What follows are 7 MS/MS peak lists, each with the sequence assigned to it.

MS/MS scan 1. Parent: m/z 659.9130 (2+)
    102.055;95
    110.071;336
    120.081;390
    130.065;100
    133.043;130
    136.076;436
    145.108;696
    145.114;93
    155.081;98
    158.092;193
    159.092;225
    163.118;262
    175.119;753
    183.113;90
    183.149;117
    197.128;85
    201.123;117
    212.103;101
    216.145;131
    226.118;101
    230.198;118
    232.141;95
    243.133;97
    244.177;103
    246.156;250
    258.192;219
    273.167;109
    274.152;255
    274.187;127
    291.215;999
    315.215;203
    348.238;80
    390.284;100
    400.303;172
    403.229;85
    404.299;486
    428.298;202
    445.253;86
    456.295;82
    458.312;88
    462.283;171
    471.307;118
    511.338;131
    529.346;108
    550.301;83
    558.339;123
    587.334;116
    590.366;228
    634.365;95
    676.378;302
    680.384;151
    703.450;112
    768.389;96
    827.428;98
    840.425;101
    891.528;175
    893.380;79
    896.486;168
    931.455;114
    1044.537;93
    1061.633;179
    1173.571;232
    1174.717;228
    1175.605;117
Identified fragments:
- y1 +K[+144.1021], 291.215
- y2 +L, 404.299
- y4 +GE, 590.366
- y5 +L, 703.450
- y7 +ST, 891.528
- y9 +GL, 1061.633
- b1 +[+144.1021]-L, 258.192
- b2 +G, 315.215
- b3 +L, 428.298
- y1-NH3, 274.187
- a1, 230.198
- a3, 400.303
- immonium E, 102.055
- cleaved tag, 145.108
Putative IDs:
1. [+144.1021]-LGLSTLGELK[+144.1021] (very high, 98%)

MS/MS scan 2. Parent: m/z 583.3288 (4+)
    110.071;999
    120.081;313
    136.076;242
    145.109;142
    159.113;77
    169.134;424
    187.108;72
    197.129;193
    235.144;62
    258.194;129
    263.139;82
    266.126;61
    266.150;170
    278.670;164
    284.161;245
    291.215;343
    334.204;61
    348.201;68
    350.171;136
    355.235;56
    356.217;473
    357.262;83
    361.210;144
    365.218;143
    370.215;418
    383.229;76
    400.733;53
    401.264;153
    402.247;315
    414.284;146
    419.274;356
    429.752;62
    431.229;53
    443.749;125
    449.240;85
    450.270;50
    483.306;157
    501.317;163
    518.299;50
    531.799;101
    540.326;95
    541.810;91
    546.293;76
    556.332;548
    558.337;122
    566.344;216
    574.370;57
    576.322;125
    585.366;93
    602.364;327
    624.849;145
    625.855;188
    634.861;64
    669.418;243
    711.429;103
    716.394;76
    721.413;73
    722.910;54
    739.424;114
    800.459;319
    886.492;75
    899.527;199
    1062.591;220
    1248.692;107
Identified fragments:
- y1 +K[+144.1021], 291.215
- y2 +Q, 419.274
- y3 +H, 556.332
- y3++, 278.670
- y4 +L, 669.418
- y5 +M, 800.459
- y5++, 400.733
- y6 +V, 899.527
- y6++, 450.270
- y7 +Y, 1062.591
- y7++, 531.799
- y9 +SV, 1248.692
- y9++, 624.849
- y11++ +PV, 722.910
- b1 +[+144.1021]-I, 258.194
- b2 +V, 357.262
- b3 +G, 414.284
- b4 +S, 501.317
- b5 +T, 602.364
- b6 +H, 739.424
- b6++, 370.215
- b7 +F, 886.492
- b7++, 443.749
- b9++ +PV, 541.810
- b11++ +SV, 634.861
- b12++ +Y, 716.394
- y2-H2O, 401.264
- y2-NH3, 402.247
- b4-H2O, 483.306
- b6-H2O, 721.413
- b6-H2O++, 361.210
- b10-H2O++, 576.322
- b11-H2O++, 625.855
- a5, 574.370
- a6, 711.429
- internal VS-CO, 159.113
- internal PV-CO, 169.134
- internal VS, 187.108
- internal PV, 197.129
- internal VY-CO, 235.144
- internal VY, 263.139
- internal HQ, 266.126
- internal PVS-H2O, 266.150
- internal PVS, 284.161
- internal SVY, 350.171
- internal PVSV, 383.229
- internal FPVS, 431.229
- internal VSVY, 449.240
- internal PVSVY, 546.293
- immonium H, 110.071
- immonium F, 120.081
- immonium Y, 136.076
- cleaved tag, 145.109
Putative IDs:
1. [+144.1021]-IVGSTHFPVSVYVMLHQK[+144.1021] (very high, 99%)

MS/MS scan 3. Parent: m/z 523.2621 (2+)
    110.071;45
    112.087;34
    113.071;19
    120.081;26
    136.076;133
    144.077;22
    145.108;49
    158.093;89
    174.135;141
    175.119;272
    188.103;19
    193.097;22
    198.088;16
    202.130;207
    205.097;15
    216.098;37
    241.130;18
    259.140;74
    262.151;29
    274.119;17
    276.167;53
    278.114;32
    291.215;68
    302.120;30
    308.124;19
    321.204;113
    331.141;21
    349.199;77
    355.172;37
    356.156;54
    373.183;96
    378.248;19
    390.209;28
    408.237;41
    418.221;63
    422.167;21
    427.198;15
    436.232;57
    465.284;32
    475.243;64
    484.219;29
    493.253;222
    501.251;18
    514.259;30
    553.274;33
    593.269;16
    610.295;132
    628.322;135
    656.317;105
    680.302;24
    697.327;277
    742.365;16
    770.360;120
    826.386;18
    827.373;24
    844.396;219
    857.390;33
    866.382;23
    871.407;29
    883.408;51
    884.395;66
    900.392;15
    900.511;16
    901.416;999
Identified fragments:
- y1 +R, 175.119
- y2 +T, 276.167
- y3 +N, 390.209
- y4 +Y, 553.274
- y5 +G, 610.295
- y6 +S, 697.327
- y7 +F, 844.396
- b1 +[+144.1021]-G, 202.130
- b2 +F, 349.199
- b3 +S, 436.232
- b4 +G, 493.253
- b5 +Y, 656.317
- b6 +N, 770.360
- b7 +T, 871.407
- y1-NH3, 158.093
- y2-NH3, 259.140
- y3-NH3, 373.183
- y5-NH3, 593.269
- y6-NH3, 680.302
- y7-H2O, 826.386
- y7-NH3, 827.373
- b3-H2O, 418.221
- b4-H2O, 475.243
- a1, 174.135
- a2, 321.204
- a3, 408.237
- a5, 628.322
- a6, 742.365
- precursor-H2O++, 514.259
- internal NT-CO, 188.103
- internal NT-H2O, 198.088
- internal NT, 216.098
- internal YN, 278.114
- internal SGY, 308.124
- internal SGYN, 422.167
- immonium R-NH3, 112.087
- immonium F, 120.081
- immonium Y, 136.076
- cleaved tag, 145.108
Putative IDs:
1. [+144.1021]-GFSGYNTR (very high, 99%)

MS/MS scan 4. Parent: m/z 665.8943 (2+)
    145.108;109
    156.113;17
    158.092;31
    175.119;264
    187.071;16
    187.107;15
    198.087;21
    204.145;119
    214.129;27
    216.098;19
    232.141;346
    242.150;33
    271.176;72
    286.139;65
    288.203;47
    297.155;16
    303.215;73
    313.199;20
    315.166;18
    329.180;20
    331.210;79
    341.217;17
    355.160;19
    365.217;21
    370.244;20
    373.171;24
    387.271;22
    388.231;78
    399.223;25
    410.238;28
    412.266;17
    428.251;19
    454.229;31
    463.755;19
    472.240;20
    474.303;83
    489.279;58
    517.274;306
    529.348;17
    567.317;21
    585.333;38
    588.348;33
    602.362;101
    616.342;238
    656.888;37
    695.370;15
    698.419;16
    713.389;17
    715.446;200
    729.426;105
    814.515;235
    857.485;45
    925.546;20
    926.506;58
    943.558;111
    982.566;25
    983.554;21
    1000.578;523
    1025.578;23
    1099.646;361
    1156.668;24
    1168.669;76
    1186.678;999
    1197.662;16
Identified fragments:
- y1 +R, 175.119
- y2 +L, 288.203
- y3 +V, 387.271
- y4 +S, 474.303
- y5 +Q, 602.362
- y6 +L, 715.446
- y7 +V, 814.515
- y8 +E, 943.558
- y9 +G, 1000.578
- y10 +V, 1099.646
- b1 +[+144.1021]-S, 232.141
- b2 +V, 331.210
- b3 +G, 388.231
- b4 +E, 517.274
- b5 +V, 616.342
- b6 +L, 729.426
- b7 +Q, 857.485
- b10 +SVL, 1156.668
- y1-NH3, 158.092
- y2-NH3, 271.176
- y3-NH3, 370.244
- y5-NH3, 585.333
- y6-NH3, 698.419
- y8-H2O, 925.546
- y9-H2O, 982.566
- y9-NH3, 983.554
- b2-H2O, 313.199
- b8-H2O, 926.506
- b9-H2O, 1025.578
- a1, 204.145
- a2, 303.215
- a4, 489.279
- a5, 588.348
- precursor-H2O++, 656.888
- internal GE, 187.071
- internal SV, 187.107
- internal QS-H2O, 198.087
- internal QS, 216.098
- internal LQ, 242.150
- internal VGE, 286.139
- internal QSV-H2O, 297.155
- internal QSV, 315.166
- internal LQS, 329.180
- internal VLQ, 341.217
- internal GEVL, 399.223
- internal VLQS, 428.251
- cleaved tag, 145.108
Putative IDs:
1. [+144.1021]-SVGEVLQSVLR (very high, 99%)

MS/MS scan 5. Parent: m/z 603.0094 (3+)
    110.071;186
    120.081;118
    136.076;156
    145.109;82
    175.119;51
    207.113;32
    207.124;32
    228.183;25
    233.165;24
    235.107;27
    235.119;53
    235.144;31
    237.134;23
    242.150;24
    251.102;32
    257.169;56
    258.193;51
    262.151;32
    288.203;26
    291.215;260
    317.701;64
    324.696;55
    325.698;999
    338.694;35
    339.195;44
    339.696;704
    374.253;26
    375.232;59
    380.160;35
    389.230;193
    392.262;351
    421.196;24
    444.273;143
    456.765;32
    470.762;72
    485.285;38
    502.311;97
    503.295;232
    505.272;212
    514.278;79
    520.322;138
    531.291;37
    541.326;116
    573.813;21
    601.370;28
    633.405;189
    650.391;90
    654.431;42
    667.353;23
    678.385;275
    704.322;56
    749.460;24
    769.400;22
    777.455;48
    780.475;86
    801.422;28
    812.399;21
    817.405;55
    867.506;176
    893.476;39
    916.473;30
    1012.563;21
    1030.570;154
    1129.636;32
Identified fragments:
- y1 +K[+144.1021], 291.215
- y2 +T, 392.262
- y3 +Q, 520.322
- y4 +L, 633.405
- y5 +F, 780.475
- y6 +S, 867.506
- y7 +Y, 1030.570
- y8 +V, 1129.636
- b1 +[+144.1021]-I, 258.193
- b2 +W, 444.273
- b3 +P, 541.326
- b4 +H, 678.385
- b4++, 339.696
- b5 +V, 777.455
- b5++, 389.230
- b6++ +Y, 470.762
- b7++ +S, 514.278
- y2-H2O, 374.253
- y2-NH3, 375.232
- y3-H2O, 502.311
- y3-NH3, 503.295
- y7-H2O, 1012.563
- b7-H2O++, 505.272
- a4, 650.391
- a5, 749.460
- internal SF-CO, 207.113
- internal PH-CO, 207.124
- internal SF, 235.107
- internal PH, 235.119
- internal HV, 237.134
- internal LQ, 242.150
- internal YS, 251.102
- internal WPH, 421.196
- immonium H, 110.071
- immonium F, 120.081
- immonium Y, 136.076
- cleaved tag, 145.109
Putative IDs:
1. [+144.1021]-IWPHVYSFLQTK[+144.1021] (very high, 99%)

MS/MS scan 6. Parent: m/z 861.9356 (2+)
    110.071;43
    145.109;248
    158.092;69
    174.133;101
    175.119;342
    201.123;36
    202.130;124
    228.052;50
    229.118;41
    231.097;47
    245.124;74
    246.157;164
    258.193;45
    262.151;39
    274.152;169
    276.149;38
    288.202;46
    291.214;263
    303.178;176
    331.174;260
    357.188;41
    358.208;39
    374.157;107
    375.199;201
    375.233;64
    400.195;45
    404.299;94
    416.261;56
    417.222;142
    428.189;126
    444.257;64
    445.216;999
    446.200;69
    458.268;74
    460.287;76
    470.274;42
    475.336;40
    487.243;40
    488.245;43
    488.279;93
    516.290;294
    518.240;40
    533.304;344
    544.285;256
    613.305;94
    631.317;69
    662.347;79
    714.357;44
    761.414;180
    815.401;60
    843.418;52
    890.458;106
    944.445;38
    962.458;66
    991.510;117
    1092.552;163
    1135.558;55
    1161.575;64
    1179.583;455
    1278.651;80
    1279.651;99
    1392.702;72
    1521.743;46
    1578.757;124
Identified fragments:
- y1 +R, 175.119
- y2 +S, 262.151
- y3 +L, 375.233
- y5 +GT, 533.304
- y6 +E, 662.347
- y7 +V, 761.414
- y8 +E, 890.458
- y9 +T, 991.510
- y10 +T, 1092.552
- y11 +S, 1179.583
- y12 +V, 1278.651
- y13 +N, 1392.702
- y14 +E, 1521.743
- b1 +[+144.1021]-G, 202.130
- b2 +E, 331.174
- b3 +N, 445.216
- b4 +V, 544.285
- b5 +S, 631.317
- b8 +TTE, 962.458
- y1-NH3, 158.092
- y2-NH3, 245.124
- y3-NH3, 358.208
- y4-H2O, 458.268
- y11-H2O, 1161.575
- b3-NH3, 428.189
- b5-H2O, 613.305
- b6-H2O, 714.357
- b7-H2O, 815.401
- b8-H2O, 944.445
- a1, 174.133
- a2, 303.178
- a3, 417.222
- a4, 516.290
- internal LS, 201.123
- internal EV, 229.118
- internal TE, 231.097
- cleaved tag, 145.109
- y12 isotope, 1279.651
Putative IDs:
1. [+144.1021]-GENVSTTEVEGTLSR (very high, 99%)

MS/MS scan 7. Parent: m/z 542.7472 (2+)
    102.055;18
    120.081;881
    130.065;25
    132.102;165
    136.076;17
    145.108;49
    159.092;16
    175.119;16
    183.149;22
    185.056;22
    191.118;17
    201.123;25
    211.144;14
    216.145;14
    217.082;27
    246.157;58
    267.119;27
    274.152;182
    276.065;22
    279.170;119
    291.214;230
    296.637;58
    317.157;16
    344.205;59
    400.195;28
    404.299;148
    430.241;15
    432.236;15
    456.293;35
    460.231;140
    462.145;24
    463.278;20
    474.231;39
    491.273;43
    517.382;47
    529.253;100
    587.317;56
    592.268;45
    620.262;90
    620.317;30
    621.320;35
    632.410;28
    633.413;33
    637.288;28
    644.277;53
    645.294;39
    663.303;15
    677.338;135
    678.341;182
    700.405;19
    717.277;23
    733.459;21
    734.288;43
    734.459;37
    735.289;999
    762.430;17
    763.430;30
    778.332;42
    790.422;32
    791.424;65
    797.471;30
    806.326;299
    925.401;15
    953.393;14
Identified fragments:
- y1 +L, 132.102
- y2 +F, 279.170
- b1 +[+144.1021]-E, 274.152
- b2 +W, 460.231
- b3 +C[+57.0215], 620.262
- b4 +D, 735.289
- b5 +A, 806.326
- b6 +F, 953.393
- b4-H2O, 717.277
- a1, 246.157
- a2, 432.236
- a3, 592.268
- a5, 778.332
- a6, 925.401
- internal C[+57.0215]D, 276.065
- internal WC[+57.0215]D, 462.145
- immonium E, 102.055
- immonium F, 120.081
- immonium W, 159.092
- cleaved tag, 145.108
Putative IDs:
1. [+144.1021]-EWC[+57.0215]DAFL (very high, 99%)

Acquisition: Sample organism: Mus musculus. Pooled sperm proteins reduced with DTT, alkylated with iodoacetamide, trypsin digested overnight, iTRAQ labelled; analysed on a Q Exactive. Conditions of this sample: material: sperm; itraq mix: Cmtm4 knockout and wild type. Digestion of the proteins employed trypsin. The instrument in this experiment was Q Exactive.